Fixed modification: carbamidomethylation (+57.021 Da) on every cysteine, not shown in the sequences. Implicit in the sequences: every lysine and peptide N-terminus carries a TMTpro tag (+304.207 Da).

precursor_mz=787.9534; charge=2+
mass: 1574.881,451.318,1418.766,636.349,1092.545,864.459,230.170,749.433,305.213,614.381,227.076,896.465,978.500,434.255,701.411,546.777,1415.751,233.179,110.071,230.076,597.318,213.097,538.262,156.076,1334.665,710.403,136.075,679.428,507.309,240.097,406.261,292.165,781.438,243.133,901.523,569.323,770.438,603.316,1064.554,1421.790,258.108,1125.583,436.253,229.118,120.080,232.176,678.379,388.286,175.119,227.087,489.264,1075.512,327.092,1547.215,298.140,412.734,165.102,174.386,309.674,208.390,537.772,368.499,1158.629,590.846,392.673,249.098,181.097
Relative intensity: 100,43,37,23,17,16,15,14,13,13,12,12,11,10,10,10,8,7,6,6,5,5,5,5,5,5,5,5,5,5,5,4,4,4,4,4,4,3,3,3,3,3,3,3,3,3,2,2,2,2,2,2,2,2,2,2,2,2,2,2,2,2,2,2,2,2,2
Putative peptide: EYLADLDK
Confidence: 98%
Mass error: +4.7 ppm; Intensity explained: 40%; Bonds covered: 6 of 7; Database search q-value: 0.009; Measured neutral mass: 1573.892 Da
Peaks accounted for:
- immonium Y, 136.08
- whole tag, 305.21
- a1, 406.26
- b1, 434.26
- y1, 451.32
- a2, 569.32
- b2, 597.32
- y3, 679.43
- b3, 710.40
- b4, 781.44
- b5, 896.47
- p, 1574.88

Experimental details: Peptides were generated by digestion with trypsin. Data were collected on Orbitrap Exploris 480. The software merged each recognised isotope cluster into one peak at charge 1.